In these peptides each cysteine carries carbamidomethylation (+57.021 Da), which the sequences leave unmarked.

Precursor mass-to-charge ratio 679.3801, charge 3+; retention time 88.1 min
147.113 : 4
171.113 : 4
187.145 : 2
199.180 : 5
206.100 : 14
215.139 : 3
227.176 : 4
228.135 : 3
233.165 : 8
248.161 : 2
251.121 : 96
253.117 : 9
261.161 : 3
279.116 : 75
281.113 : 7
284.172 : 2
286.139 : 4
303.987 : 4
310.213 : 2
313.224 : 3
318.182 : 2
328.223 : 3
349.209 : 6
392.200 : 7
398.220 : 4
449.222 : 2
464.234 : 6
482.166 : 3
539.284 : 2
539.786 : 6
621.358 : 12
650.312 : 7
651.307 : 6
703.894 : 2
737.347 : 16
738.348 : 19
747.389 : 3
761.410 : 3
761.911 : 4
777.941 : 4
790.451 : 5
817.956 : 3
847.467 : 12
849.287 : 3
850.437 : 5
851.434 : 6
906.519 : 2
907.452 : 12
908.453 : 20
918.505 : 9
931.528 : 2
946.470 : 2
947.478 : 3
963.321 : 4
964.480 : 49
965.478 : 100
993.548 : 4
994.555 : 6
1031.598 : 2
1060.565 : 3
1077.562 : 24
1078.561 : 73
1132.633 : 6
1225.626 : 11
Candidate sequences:
1. SSPPIPLAKVDAIAETDLAK | 60%
2. other | 40%
Measured neutral mass: 2035.118 Da
Ions assigned:
147.113 : 4 [y1]
171.113 : 4 [n/a]
187.145 : 2 [n/a]
199.180 : 5 [n/a]
206.100 : 14 [n/a]
215.139 : 3 [n/a]
227.176 : 4 [n/a]
228.135 : 3 [n/a]
233.165 : 8 [n/a]
248.161 : 2 [n/a]
251.121 : 96 [n/a]
253.117 : 9 [n/a]
261.161 : 3 [n/a]
279.116 : 75 [n/a]
281.113 : 7 [n/a]
284.172 : 2 [n/a]
286.139 : 4 [n/a]
303.987 : 4 [n/a]
310.213 : 2 [n/a]
313.224 : 3 [y3-H2O]
318.182 : 2 [n/a]
328.223 : 3 [n/a]
349.209 : 6 [n/a]
392.200 : 7 [n/a]
398.220 : 4 [n/a]
449.222 : 2 [n/a]
464.234 : 6 [n/a]
482.166 : 3 [n/a]
539.284 : 2 [n/a]
539.786 : 6 [n/a]
621.358 : 12 [y18 3+]
650.312 : 7 [n/a]
651.307 : 6 [n/a]
703.894 : 2 [n/a]
737.347 : 16 [n/a]
738.348 : 19 [n/a]
747.389 : 3 [y7]
761.410 : 3 [n/a]
761.911 : 4 [n/a]
777.941 : 4 [y15 2+]
790.451 : 5 [n/a]
817.956 : 3 [n/a]
847.467 : 12 [n/a]
849.287 : 3 [n/a]
850.437 : 5 [n/a]
851.434 : 6 [n/a]
906.519 : 2 [n/a]
907.452 : 12 [n/a]
908.453 : 20 [n/a]
918.505 : 9 [n/a]
931.528 : 2 [y9]
946.470 : 2 [n/a]
947.478 : 3 [n/a]
963.321 : 4 [n/a]
964.480 : 49 [n/a]
965.478 : 100 [n/a]
993.548 : 4 [n/a]
994.555 : 6 [n/a]
1031.598 : 2 [n/a]
1060.565 : 3 [n/a]
1077.562 : 24 [n/a]
1078.561 : 73 [n/a]
1132.633 : 6 [n/a]
1225.626 : 11 [n/a]
Probably co-isolated: MFIGGLSWDTTK/2 at m/z 678.33, with 248.16 (y2), 279.12 (b2), 349.21 (y3), 392.20 (b3), 449.22 (b4), 464.23 (y4), 650.31 (y5), 737.35 (y6), 907.45 (y8), 964.48 (y9), 1077.56 (y10)

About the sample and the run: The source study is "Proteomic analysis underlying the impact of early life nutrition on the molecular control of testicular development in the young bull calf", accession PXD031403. This one is from Bos taurus. Testis tissue homogenized, digested with PreOmics iST kit; label-free DDA on Q Exactive HF-X with M-Class UPLC, C18 column, 85 min gradient. The protease used was trypsin. Acquired with HCD fragmentation.